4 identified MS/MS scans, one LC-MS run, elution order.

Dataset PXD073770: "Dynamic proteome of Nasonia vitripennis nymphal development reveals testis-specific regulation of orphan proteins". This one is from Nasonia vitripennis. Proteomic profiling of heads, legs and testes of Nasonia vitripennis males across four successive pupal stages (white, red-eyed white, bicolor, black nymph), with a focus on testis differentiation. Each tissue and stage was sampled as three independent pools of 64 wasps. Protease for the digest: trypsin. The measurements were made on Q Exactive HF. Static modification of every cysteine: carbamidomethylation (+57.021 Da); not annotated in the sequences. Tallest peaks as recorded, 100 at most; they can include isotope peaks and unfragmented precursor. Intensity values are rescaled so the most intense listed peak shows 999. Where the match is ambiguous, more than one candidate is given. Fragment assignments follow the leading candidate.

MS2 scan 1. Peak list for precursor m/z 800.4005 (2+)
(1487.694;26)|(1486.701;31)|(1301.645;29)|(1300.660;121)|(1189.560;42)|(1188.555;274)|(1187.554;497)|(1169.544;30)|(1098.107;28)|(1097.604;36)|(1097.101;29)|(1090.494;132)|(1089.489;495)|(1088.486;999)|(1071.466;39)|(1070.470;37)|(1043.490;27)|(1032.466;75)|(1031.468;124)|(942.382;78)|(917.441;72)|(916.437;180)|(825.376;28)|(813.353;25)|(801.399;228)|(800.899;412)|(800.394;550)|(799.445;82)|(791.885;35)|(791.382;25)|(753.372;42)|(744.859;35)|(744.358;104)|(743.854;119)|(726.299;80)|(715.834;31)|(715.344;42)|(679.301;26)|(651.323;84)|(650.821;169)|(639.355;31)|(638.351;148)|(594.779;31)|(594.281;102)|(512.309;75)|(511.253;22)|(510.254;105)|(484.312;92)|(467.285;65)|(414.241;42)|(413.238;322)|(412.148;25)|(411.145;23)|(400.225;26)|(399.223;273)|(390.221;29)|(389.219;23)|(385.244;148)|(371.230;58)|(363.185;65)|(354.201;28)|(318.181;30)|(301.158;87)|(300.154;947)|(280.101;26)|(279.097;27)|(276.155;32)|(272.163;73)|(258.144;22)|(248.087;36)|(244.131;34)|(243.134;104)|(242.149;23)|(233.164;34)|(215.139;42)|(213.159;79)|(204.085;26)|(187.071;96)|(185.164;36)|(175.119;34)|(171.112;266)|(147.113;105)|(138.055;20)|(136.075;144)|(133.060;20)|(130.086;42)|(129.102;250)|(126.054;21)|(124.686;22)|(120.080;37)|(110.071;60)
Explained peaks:
147.113 → y1 +K
276.155 → y2 +E
363.185 → y3 +S
510.254 → y4 +F
638.351 → y5 +K
753.372 → y6 +D
916.437 → y7 +Y
1031.468 → y8 +D
1088.486 → y9 +G
1187.554 → y10 +V
594.281 → y10++
650.821 → y11++ +L
715.344 → y12++ +E
1486.701 → y13 +G
743.854 → y13++
171.112 → b2 +IG
300.154 → b3 +E
413.238 → b4 +L
512.309 → b5 +V
129.102 → y1-H2O
130.086 → y1-NH3
258.144 → y2-H2O
1070.470 → y9-H2O
1071.466 → y9-NH3
1169.544 → y10-H2O
385.244 → a4
484.312 → a5
791.885 → prec-NH3++
800.394 → prec++
185.164 → internal LV-CO
187.071 → internal GE
213.159 → internal LV
215.139 → internal EL-CO
243.134 → internal EL
244.131 → internal DK
279.097 → internal DY
399.223 → internal GELV
120.080 → imm(F)
136.075 → imm(Y)
301.158 → b3 isotope
400.225 → internal GELV isotope
414.241 → b4 isotope
511.253 → y4 isotope
594.779 → y10++ isotope
639.355 → y5 isotope
651.323 → y11++ isotope
744.358 → y13++ isotope
744.859 → y13++ 2nd isotope
800.899 → prec++ isotope
801.399 → prec++ 2nd isotope
917.441 → y7 isotope
1032.466 → y8 isotope
1089.489 → y9 isotope
1090.494 → y9 2nd isotope
1188.555 → y10 isotope
1189.560 → y10 2nd isotope
1487.694 → y13 isotope
Likeliest peptide: IGELVGDYDKFSEK - confident

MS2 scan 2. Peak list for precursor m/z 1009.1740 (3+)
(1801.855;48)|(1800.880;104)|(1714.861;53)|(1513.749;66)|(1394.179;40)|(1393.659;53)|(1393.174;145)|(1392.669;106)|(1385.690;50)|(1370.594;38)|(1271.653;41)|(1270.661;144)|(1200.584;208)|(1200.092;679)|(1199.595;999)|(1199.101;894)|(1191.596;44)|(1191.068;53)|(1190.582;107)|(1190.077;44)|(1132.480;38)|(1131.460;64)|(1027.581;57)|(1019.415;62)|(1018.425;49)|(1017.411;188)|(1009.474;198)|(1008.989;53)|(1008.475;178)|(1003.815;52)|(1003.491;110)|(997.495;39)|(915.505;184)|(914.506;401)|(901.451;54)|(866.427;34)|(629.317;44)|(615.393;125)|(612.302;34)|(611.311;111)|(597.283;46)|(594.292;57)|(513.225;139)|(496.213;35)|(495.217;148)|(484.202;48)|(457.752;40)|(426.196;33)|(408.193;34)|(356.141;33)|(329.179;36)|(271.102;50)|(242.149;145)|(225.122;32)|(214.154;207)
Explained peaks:
615.393 → y5
914.506 → y8 +PSD
457.752 → y8++
1027.581 → y9 +L
1270.661 → y11 +NE
1385.690 → y12 +D
1513.749 → y13 +Q
1800.880 → y16 +SSI
1199.101 → y21++
1392.669 → y25++
242.149 → b2 +QL
329.179 → b3 +S
629.317 → b6 +NSV
1190.077 → y21-H2O++
1190.582 → y21-NH3++
225.122 → b2-NH3
426.196 → b4-NH3
513.225 → b5-NH3
611.311 → b6-H2O
612.302 → b6-NH3
214.154 → a2
1003.491 → prec-NH3+++
356.141 → internal PEE
484.202 → internal PEEQ
597.283 → internal PEEQI
915.505 → y8 isotope
1199.595 → y21++ isotope
1200.092 → y21++ 2nd isotope
1200.584 → y21++ 3rd isotope
1393.174 → y25++ isotope
Likeliest peptide: QLSNSVPEEQISSIQDNELPSDKVNVR - fairly confident

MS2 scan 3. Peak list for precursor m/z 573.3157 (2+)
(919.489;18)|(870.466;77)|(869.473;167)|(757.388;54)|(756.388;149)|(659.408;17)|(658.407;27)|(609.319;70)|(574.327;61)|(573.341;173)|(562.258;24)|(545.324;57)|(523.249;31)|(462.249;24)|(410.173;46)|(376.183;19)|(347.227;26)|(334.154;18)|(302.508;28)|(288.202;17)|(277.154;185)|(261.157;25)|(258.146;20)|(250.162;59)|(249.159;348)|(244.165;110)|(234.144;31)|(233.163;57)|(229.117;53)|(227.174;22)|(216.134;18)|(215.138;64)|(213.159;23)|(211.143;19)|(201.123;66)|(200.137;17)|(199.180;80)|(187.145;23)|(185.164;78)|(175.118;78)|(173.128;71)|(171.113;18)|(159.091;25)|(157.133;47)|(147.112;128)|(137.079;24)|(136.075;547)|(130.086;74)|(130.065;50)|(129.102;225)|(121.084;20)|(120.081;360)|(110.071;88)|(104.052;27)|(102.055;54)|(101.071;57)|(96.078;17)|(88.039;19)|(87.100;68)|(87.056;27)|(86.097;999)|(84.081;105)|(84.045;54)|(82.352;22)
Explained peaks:
147.112 → y1 +K
234.144 → y2 +S
347.227 → y3 +L
462.249 → y4 +D
609.319 → y5 +F
756.388 → y6 +F
869.473 → y7 +I
277.154 → b2 +YL
129.102 → y1-H2O
130.086 → y1-NH3
216.134 → y2-H2O
249.159 → a2
173.128 → internal LS-CO
199.180 → internal LI-CO
201.123 → internal LS
227.174 → internal LI
229.117 → internal DL
233.163 → internal IF-CO
261.157 → internal IF
376.183 → internal FDL
523.249 → internal IFFD
84.081 → imm(K-NH3)
86.097 → imm(L/I)
88.039 → imm(D)
120.081 → imm(F)
136.075 → imm(Y)
87.100 → imm(L/I) isotope
121.084 → imm(F) isotope
137.079 → imm(Y) isotope
250.162 → a2 isotope
757.388 → y6 isotope
Likeliest peptide: YLIFFDLSK - confident

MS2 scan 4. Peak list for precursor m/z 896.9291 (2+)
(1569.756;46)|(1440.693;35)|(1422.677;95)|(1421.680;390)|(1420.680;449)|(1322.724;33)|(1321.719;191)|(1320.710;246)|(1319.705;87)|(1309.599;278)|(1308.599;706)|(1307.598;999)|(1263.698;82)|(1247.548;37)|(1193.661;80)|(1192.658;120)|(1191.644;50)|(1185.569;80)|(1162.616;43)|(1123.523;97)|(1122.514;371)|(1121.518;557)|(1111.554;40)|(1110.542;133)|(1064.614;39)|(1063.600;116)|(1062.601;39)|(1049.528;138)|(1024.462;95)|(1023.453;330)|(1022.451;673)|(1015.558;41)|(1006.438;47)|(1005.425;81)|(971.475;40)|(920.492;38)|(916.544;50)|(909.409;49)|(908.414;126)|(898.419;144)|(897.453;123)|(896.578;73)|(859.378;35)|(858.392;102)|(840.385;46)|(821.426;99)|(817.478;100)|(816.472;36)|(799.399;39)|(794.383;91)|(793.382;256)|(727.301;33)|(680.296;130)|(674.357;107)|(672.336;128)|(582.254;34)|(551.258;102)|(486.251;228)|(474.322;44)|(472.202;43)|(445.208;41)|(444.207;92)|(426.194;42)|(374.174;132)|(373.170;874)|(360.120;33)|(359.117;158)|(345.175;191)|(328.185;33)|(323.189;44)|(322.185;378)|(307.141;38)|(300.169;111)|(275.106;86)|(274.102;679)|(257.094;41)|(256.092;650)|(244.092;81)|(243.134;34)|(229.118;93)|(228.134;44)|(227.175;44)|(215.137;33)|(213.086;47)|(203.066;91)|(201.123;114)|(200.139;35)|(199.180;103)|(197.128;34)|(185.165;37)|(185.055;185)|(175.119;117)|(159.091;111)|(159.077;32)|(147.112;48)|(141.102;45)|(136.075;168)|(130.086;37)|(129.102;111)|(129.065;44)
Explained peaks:
175.119 → y1 +R
322.185 → y2 +F
551.258 → y4 +ND
680.296 → y5 +E
793.382 → y6 +I
908.414 → y7 +D
1022.451 → y8 +N
1121.518 → y9 +V
1307.598 → y10 +W
1420.680 → y11 +I
203.066 → b2 +DS
274.102 → b3 +A
373.170 → b4 +V
486.251 → b5 +I
672.336 → b6 +W
1005.425 → y8-NH3
185.055 → b2-H2O
256.092 → b3-H2O
345.175 → a4
159.077 → internal SA
201.123 → internal DI-CO
215.137 → internal IE-CO
229.118 → internal DI
243.134 → internal IE
244.092 → internal EN
300.169 → internal IW
359.117 → internal END
472.202 → internal NDIE
159.091 → imm(W)
257.094 → b3-H2O isotope
275.106 → b3 isotope
323.189 → y2 isotope
360.120 → internal END isotope
374.174 → b4 isotope
794.383 → y6 isotope
909.409 → y7 isotope
1023.453 → y8 isotope
1024.462 → y8 2nd isotope
1122.514 → y9 isotope
1123.523 → y9 2nd isotope
1308.599 → y10 isotope
1309.599 → y10 2nd isotope
1421.680 → y11 isotope
1422.677 → y11 2nd isotope
Likeliest peptide: DSAVIWVNDIENDFR - confident